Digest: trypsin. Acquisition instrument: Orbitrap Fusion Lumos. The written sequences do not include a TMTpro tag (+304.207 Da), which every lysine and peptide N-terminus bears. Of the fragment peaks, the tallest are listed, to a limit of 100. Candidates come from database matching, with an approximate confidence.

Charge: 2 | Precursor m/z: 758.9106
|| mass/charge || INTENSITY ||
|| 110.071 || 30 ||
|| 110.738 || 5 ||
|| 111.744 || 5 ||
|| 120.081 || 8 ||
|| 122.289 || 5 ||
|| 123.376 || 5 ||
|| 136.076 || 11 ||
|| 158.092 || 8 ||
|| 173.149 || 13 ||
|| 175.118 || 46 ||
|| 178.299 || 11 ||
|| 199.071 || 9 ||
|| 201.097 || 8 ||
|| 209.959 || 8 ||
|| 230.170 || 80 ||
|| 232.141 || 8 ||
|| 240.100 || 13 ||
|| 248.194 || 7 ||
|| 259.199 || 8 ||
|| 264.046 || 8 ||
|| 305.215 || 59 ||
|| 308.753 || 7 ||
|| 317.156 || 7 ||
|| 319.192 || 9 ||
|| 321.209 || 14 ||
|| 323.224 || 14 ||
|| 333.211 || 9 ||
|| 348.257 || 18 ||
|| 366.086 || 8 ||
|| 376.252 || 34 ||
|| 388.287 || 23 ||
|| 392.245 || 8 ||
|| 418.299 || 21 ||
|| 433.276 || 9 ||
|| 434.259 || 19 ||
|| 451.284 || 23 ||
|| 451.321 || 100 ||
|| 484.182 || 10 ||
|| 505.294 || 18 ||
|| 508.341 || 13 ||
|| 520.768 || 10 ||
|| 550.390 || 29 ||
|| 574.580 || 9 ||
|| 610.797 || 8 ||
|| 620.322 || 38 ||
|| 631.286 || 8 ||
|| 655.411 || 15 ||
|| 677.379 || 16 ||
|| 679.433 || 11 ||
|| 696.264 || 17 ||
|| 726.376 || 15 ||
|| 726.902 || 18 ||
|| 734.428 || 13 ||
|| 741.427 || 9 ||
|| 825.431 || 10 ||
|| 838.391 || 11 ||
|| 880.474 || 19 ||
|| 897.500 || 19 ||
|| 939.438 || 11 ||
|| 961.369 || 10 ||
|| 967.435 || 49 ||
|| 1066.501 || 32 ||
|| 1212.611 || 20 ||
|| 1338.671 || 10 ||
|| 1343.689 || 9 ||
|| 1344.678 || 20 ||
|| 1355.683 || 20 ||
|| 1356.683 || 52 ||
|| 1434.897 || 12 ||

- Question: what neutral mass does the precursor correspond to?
  Using (m/z − 1.00728) × 2, the mass is 1515.807 Da.

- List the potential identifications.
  {"AEDW(diox)EVK": "good"}

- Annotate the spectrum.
  y_1 +K (451.321), y_2 +V (550.390), y_3 +E (679.433), y_4 +W(diox) (897.500), b_1 +A (376.252), b_2 +E (505.294), b_3 +D (620.322), b_4 +W(diox) (838.391), b_5 +E (967.435), b_6 +V (1066.501), y_4-NH3 (880.474), a_1 (348.257), a_5 (939.438), whole tag (305.215)

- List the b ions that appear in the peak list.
  b1, b2, b3, b4, b5 and b6.

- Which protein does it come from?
  Centrosomal protein of 135 kDa (Cep135, Q6P5D4), residues 890 to 896.

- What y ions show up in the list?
  y1, y2, y3 and y4.